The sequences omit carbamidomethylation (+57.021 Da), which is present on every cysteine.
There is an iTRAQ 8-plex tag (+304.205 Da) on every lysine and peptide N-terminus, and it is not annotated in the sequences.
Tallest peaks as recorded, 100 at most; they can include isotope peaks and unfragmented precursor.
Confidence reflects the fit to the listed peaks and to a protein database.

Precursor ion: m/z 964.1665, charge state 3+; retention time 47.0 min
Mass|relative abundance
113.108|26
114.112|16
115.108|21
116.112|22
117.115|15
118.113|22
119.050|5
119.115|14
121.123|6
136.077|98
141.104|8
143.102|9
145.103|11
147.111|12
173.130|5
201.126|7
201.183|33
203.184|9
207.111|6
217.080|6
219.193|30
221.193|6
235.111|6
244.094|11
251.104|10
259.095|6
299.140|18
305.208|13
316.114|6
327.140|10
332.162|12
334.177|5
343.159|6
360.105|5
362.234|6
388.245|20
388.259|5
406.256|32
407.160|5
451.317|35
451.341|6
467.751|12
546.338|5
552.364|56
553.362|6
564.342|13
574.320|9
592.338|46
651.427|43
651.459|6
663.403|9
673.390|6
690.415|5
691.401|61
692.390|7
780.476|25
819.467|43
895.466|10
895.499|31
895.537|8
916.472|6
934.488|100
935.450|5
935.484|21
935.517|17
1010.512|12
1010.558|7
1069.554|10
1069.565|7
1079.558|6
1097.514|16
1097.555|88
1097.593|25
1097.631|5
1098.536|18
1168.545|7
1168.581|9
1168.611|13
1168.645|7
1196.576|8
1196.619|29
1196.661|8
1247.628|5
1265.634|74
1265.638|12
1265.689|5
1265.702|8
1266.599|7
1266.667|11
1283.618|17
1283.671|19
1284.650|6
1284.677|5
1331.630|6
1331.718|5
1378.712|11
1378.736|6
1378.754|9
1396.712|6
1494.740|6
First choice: TWVQDYVSLYYASDN[Deamidated]EVTK (99%)
Modified residues: deamidation on N15
Intensity explained: 61%
Bond coverage: 16 of 18
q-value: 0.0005
Precursor neutral mass: 2889.478 Da
Labelled peaks:
  934.488 b5
  136.077 imm(Y)
  1097.555 b6
  691.401 b3
  552.364 y2
  592.338 b2
  651.427 y3
  819.467 b4
  451.317 y1
  406.256 b1
  895.499 y5
  1196.619 b7
  113.108 reporter
  780.476 y4
  118.113 reporter
  116.112 reporter
  935.484 b5 M+1
  115.108 reporter
  1283.671 b8
  114.112 reporter
  117.115 reporter
  119.115 reporter
  564.342 a2
  1168.611 y8
  1265.638 b8-H2O
  1010.512 y6
  244.094 int(QD)
  1069.554 a6
  574.320 b2-H2O
  663.403 a3
  916.472 b5-H2O
  1378.736 b9-H2O
  1494.740 y10
  1396.712 b9
  343.159 int(VQD)
  1079.558 b6-H2O
  673.390 b3-H2O
  553.362 y2 M+1
  360.105 int(DN[Deamidated]E)
  1284.677 b8 M+1

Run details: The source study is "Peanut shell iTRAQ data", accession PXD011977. Sample: Arachis hypogaea. Experimental condition: run type: fraction series; material: shell; extract: high-pH reversed-phase peptide fraction; itraq channels: mixed treatment conditions. Protease: trypsin. Measured on TripleTOF 5600.